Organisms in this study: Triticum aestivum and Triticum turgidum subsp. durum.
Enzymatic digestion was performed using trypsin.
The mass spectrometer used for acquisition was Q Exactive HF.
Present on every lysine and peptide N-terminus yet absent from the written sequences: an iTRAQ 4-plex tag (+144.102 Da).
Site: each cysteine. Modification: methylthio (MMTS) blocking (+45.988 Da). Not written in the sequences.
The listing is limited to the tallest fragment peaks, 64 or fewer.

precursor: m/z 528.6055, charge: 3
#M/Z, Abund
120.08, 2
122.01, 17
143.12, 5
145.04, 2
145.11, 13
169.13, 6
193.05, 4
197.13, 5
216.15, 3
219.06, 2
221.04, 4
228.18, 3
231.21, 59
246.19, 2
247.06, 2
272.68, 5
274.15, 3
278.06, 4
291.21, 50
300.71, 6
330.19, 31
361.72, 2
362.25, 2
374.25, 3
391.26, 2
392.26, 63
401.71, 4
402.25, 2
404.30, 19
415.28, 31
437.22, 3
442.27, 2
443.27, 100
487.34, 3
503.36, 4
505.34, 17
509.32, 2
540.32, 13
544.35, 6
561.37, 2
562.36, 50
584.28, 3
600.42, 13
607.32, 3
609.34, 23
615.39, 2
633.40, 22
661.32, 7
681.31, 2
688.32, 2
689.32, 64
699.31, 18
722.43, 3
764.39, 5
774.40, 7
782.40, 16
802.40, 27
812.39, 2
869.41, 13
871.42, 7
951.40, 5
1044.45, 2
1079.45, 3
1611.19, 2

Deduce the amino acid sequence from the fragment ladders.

The precursor ion at m/z 528.6055 carries charge 3+, so its neutral mass is 1582.795 Da.

Reading from the C-terminal end, the y series starts at water plus a proton (19.018):
y1 291.21: +272.19 = K(+144.10)
y2 392.26: +101.05 = T
y3 505.34: +113.08 = L/I
y4 562.36: +57.02 = G
y5 633.40: +71.04 = A
y6 782.40: +149.00 = C(+45.99)
From the end of the y ladder to the whole peptide (MH+): 801.40 = unidentified residues

For the b series, read from the N-terminus and start from a proton (1.007):
b1 216.15: +215.14 = A with the terminal +144.10
b2 330.19: +114.04 = N
b3 443.27: +113.08 = L/I
b4 540.32: +97.05 = P
b5 689.32: +149.00 = C(+45.99)
b6 802.40: +113.08 = L/I
b7 951.40: +149.00 = C(+45.99)
b 1079.45: +128.05 = a mass that would fit Q, or A + G
Final b -> MH+ less water: 486.34 = unidentified residues

The peptide comes out as ANIPCLCAGLTK, calculated mass 1582.795 Da. The masses do not tell L from I, so that choice is not read from the ladders.

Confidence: 0.99
Peak assignments:
145.11  intact tag
193.05  int CA-CO
216.15  b1
219.06  int PC-CO
221.04  int CA
247.06  int PC
272.68  y4-H2O++
278.06  int CAG
291.21  y1
330.19  b2
374.25  y2-H2O
392.26  y2
415.28  a3
443.27  b3
487.34  y3-H2O
505.34  y3
540.32  b4
544.35  y4-H2O
562.36  y4
615.39  y5-H2O
633.40  y5
661.32  a5
689.32  b5
764.39  y6-H2O
774.40  a6
782.40  y6
802.40  b6
951.40  b7
1079.45  b9
Likely also present: EYFDLGLPVIK, 3+, precursor 527.98. Ions: y2 404.30, y3 503.36, b3 584.28, y4 600.42, b4 699.31, b5 812.39, b6 869.41